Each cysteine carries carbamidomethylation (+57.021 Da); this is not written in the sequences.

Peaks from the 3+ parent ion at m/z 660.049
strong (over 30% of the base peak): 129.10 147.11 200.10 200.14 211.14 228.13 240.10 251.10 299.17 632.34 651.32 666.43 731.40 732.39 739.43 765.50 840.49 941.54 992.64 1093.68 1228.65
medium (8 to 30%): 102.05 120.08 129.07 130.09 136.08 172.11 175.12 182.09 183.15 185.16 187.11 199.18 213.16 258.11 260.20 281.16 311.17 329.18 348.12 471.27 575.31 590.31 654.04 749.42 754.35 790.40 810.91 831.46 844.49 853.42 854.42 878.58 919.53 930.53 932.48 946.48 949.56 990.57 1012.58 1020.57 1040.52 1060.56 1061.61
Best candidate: QAVPLLKSEAPIVGTGIER (confidence 0.99)
Modifications: none | Calculated mass: 1977.1259 Da | Bond coverage: 10 of 18 | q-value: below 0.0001 | Source protein: DNA-directed RNA polymerase subunit beta (rpoB, A0A4Q5HJ40) | Species: Bacteroides intestinalis | Residues the ladder does not order: Q1-A2, P4-K7, S8-E9, T15-E18
Annotated peaks: imm(E) at 102.05 | a(2) at 172.11 | y(1) at 175.12 | b(2)-H2O at 182.09 | b(2) at 200.10 | b(3)-H2O at 281.16 | b(3) at 299.17 | y(9)(2+) at 471.27 | y(5) at 575.31 | y(6) at 632.34 | p-H2O(3+) at 654.04 | y(7) at 731.40 | y(16)(2+) at 840.49 | y(8) at 844.49 | y(9) at 941.54 | y(10) at 1012.58 | b(10)-NH3 at 1020.57 | y(12) at 1228.65
Likely also present: NITNLVGVHLLK, 2+, precursor 660.90. Ions: y(1) at 147.11 | b(2) at 228.13 | y(2) at 260.20 | b(3) at 329.18 | y(6) at 666.43 | y(7) at 765.50 | y(8) at 878.58 | b(10) at 1061.61

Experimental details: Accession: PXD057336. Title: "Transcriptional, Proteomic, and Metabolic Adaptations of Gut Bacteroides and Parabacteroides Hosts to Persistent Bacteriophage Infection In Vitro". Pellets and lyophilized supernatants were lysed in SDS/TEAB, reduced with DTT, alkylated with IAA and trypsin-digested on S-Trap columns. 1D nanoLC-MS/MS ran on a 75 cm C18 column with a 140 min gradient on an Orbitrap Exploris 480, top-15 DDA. Proteins were subjected to digestion with trypsin. Fragment spectra were generated by HCD and measured on Orbitrap Exploris 480.